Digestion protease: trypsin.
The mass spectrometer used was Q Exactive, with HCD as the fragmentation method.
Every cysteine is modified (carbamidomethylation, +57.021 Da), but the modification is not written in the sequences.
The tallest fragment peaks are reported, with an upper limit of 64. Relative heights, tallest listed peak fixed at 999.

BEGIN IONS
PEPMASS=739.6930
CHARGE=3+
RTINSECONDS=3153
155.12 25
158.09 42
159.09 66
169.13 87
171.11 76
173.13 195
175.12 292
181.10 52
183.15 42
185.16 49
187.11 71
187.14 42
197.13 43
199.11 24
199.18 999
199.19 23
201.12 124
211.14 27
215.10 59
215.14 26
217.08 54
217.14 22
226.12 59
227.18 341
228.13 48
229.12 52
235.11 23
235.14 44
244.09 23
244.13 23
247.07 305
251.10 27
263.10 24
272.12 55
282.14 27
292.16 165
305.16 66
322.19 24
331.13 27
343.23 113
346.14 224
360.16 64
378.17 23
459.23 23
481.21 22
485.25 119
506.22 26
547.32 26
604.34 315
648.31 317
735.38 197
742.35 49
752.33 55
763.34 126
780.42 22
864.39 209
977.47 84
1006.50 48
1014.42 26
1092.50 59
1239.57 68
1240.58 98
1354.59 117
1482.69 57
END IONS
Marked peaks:
  158.09 y1-NH3
  175.12 y1
  187.11 DV-CO internal
  187.14 IT-CO internal
  197.13 IT-H2O internal
  199.18 a2
  201.12 DI-CO internal
  215.10 DV internal
  215.14 IT internal
  217.08 TD internal
  227.18 b2
  229.12 DI internal
  235.11 DF-CO internal
  244.13 KD internal
  247.07 MD internal
  263.10 DF internal
  292.16 YK internal
  305.16 y2-NH3
  322.19 y2
  346.14 MDV internal
  360.16 IMD internal
  378.17 DVY internal
  459.23 IMDV internal
  485.25 y3
  506.22 KDFD internal
  648.31 y4
  735.38 b6
  763.34 y5
  864.39 y6
  977.47 y7
  1092.50 y8
  1239.57 y9
  1240.58 y9 M+1
  1354.59 y10
  1482.69 y11
Interpretation: LIMDVYKDFDITDYYFR, 0.99
PTMs: none
Calculated monoisotopic mass: 2216.0500 Da
Mass error: +3.2 ppm
Explained intensity: 73%
Bond coverage: 12 of 16
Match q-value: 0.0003